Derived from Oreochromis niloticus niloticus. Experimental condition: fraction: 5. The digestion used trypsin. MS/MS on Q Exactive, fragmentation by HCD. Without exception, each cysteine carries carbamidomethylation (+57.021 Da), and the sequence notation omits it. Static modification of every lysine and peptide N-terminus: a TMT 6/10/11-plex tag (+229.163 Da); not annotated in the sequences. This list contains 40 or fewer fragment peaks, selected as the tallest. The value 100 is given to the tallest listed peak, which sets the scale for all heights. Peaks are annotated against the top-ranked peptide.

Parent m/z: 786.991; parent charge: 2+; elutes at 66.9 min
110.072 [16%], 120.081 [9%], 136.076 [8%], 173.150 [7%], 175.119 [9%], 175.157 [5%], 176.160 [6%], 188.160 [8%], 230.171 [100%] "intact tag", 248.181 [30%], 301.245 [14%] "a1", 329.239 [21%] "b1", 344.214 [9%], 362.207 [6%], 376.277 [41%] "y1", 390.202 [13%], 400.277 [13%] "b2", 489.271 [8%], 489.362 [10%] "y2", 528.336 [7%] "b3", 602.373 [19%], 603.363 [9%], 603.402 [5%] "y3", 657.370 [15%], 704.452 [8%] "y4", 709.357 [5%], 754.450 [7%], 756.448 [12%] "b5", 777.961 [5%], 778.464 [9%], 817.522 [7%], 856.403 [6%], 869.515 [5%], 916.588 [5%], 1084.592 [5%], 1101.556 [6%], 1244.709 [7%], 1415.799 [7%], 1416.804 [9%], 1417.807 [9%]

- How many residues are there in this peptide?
  Length: 10 residues.

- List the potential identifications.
  VAQEVLTNLK
Probability: 99%

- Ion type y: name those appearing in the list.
  y1, y2, y3 and y4.

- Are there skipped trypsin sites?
  Missed cleavages: none.

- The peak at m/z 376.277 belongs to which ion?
  m/z 376.277 represents y1, namely the last residue (K), charge 1+.